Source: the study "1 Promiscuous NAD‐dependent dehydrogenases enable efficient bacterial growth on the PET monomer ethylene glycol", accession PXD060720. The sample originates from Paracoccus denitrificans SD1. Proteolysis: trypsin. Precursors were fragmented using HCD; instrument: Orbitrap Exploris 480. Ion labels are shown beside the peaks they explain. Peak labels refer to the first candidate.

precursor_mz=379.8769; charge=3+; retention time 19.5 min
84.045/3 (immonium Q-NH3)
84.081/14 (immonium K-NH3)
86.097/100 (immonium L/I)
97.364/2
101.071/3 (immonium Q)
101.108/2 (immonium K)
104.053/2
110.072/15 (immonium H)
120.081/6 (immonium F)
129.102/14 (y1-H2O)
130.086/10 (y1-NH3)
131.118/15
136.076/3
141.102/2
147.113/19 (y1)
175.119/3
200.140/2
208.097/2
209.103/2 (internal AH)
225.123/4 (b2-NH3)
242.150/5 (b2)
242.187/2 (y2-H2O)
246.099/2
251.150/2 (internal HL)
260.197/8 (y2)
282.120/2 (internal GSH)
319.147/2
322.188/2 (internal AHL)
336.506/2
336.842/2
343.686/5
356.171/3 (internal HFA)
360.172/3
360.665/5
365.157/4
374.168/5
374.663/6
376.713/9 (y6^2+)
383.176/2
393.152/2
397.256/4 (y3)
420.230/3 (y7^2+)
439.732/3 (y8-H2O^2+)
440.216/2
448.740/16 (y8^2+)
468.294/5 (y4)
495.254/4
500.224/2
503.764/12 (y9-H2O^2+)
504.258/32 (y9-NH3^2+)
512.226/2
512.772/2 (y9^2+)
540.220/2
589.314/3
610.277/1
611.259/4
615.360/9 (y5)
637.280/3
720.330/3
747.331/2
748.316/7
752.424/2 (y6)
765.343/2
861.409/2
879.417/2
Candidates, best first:
1) LQGSHFAHLK - 0.99
Elemental formula: C52H80N16O13
Error: -0.2 ppm
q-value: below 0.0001
Source protein: Crotonyl-CoA reductase (Pden_3873, A1B8U5)
Taxon: Paracoccus denitrificans